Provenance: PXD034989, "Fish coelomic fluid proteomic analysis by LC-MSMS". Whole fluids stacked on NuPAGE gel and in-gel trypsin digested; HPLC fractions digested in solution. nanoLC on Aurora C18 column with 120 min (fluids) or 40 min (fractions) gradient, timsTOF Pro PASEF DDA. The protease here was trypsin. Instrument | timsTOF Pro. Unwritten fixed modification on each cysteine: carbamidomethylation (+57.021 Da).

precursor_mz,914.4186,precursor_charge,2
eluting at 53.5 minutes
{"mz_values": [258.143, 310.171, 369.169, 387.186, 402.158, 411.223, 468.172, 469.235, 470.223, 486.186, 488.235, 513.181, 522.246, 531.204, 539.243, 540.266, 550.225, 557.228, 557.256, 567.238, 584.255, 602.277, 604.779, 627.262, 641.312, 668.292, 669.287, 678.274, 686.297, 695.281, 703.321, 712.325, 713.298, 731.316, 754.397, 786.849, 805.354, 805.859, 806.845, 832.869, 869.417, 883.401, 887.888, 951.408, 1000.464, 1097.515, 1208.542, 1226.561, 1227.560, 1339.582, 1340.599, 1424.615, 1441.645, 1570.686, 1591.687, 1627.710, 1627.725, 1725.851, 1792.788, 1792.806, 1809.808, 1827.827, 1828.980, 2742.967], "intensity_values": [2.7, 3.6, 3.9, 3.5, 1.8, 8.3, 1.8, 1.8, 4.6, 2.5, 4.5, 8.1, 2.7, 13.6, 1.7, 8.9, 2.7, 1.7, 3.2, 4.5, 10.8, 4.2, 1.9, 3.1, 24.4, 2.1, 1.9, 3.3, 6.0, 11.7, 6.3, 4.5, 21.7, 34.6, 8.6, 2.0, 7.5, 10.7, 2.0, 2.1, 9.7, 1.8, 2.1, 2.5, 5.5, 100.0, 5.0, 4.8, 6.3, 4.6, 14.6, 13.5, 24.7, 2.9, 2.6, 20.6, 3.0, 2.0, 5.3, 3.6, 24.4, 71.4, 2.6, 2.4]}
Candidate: SIGETNEPMDITETYK, 99%
Chemical formula: C77H122N18O31S
Calculated monoisotopic mass: 1826.8244 Da
Mass error: -1.0 ppm
Intensity explained: 71%
Neutral mass: 1826.823 Da
Residues whose order the peaks leave open: S1-I2, Y15-K16
What each peak is:
310.171	y2
411.223	y3
540.266	y4
641.312	y5
754.397	y6
869.417	y7
1000.464	y8
1097.515	y9
1226.561	y10
1340.599	y11
1441.645	y12
1570.686	y13
1627.710	y14
258.143	b3
387.186	b4
488.235	b5
602.277	b6
731.316	b7
1208.542	y10-H2O
604.779	y10-H2O²⁺
1424.615	y12-NH3
712.325	y12-H2O²⁺
805.354	y14-H2O²⁺
470.223	b5-H2O
703.321	a7
1827.827	precursor
402.158	internal GETN
805.859	y14-H2O²⁺ M+1
1227.560	y10 M+1